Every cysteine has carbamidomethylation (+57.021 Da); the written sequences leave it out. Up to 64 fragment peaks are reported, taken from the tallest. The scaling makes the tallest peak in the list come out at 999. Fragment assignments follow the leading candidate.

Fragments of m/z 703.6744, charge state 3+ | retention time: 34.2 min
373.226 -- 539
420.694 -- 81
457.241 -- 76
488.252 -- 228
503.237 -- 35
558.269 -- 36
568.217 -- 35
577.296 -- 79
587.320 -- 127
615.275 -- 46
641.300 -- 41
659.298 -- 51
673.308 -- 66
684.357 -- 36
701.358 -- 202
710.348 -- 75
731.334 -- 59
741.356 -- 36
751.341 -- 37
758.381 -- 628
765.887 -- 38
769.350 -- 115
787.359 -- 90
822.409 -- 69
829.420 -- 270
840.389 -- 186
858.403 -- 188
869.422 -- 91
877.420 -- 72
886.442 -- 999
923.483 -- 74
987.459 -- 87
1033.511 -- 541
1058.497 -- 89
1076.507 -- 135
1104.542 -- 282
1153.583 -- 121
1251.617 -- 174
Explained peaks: 373.23 = y3, 488.25 = y4, 587.32 = y5, 701.36 = y6, 758.38 = y7, 829.42 = y8, 886.44 = y9, 1033.51 = y10, 1104.54 = y11, 1251.62 = y12, 615.28 = b8, 787.36 = b10, 858.40 = b11, 1076.51 = b13, 741.36 = y7-NH3, 869.42 = y9-NH3, 769.35 = b10-H2O, 840.39 = b11-H2O, 987.46 = b12-H2O, 1058.50 = b13-H2O
Shortlist:
- GAAGAESAATAFAFGAGNVDPTR | 99%
PTMs: none
Molecular formula: C90H137N27O32
Intensity explained: 82%
Precursor neutral mass: 2108.001 Da

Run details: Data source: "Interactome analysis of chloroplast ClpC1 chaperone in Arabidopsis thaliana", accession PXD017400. Sample from Arabidopsis thaliana. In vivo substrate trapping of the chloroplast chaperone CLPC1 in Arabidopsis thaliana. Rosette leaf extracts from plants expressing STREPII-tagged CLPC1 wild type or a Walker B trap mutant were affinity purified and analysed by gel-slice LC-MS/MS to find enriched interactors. Experimental condition: material: rosette leaf, StrepTactin affinity eluate. Peptides were produced with trypsin as the protease. Measured on Q Exactive.